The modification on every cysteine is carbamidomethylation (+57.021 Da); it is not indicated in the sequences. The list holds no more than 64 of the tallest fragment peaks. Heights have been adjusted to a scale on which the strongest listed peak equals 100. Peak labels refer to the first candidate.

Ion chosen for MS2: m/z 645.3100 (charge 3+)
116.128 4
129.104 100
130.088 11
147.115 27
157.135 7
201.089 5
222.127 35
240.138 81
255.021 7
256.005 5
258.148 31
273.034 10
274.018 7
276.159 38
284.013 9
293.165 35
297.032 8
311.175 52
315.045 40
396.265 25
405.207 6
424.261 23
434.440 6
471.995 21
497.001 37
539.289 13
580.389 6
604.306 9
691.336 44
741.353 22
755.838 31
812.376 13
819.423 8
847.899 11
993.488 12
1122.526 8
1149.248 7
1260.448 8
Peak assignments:
  129.104 y_1-H2O
  130.088 y_1-NH3
  147.115 y_1
  201.089 int. AE
  222.127 b_2-H2O
  240.138 b_2
  258.148 y_2-H2O
  276.159 y_2
  293.165 b_3-H2O
  311.175 b_3
  396.265 a_4
  405.207 y_3
  424.261 b_4
  539.289 b_5
  604.306 y_5
  691.336 y_6
  741.353 b_7
  755.838 y_14++
  819.423 y_7
  847.899 y_16++
  993.488 y_9
Peptide call: (-17.03)-QKALDSDAESSKSQAEEK (prob. 0.99)
PTMs: cyclisation to pyroglutamate on the N-terminus | Chemical formula: C78H128N22O35 | Share of listed intensity explained: 75% | From protein: Sterile alpha motif domain-containing protein 7 (SAMD7, Q7Z3H4) | Location: 191-208 | Protein's organism: Homo sapiens | Observed mass: 1932.908 Da | Order taken from the database: Q1-K2, S6-D7, A8-E9, Q14-A15

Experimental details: The origin of the sample is Homo sapiens. The experiment used HCD for fragmentation.